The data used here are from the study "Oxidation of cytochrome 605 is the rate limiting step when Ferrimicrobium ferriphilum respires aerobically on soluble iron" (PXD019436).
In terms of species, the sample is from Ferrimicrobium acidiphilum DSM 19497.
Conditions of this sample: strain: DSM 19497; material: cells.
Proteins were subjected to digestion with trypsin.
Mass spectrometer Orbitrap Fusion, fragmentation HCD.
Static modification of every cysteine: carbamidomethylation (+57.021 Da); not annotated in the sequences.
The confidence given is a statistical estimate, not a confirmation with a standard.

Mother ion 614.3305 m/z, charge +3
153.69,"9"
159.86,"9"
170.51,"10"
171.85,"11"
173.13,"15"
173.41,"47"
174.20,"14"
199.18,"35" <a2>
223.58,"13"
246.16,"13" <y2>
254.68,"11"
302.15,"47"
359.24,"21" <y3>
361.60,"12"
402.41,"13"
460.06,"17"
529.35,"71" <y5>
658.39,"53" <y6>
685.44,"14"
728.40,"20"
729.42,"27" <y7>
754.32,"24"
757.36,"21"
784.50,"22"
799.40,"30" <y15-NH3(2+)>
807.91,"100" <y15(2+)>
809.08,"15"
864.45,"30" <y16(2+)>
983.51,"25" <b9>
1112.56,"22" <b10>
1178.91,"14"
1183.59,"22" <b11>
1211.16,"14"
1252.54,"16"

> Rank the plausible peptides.
LLADRGELDEAEGILAR [99%]

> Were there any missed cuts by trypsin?
1, on the C-terminal side of R5.

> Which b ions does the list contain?
b9, b10 and b11.

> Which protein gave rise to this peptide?
Thioredoxin (trxA1, A0A0D8FWZ9), residues 145 to 161.

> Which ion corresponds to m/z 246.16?
It is y2 at m/z 246.16: the last 2 residues (AR), charge 1+.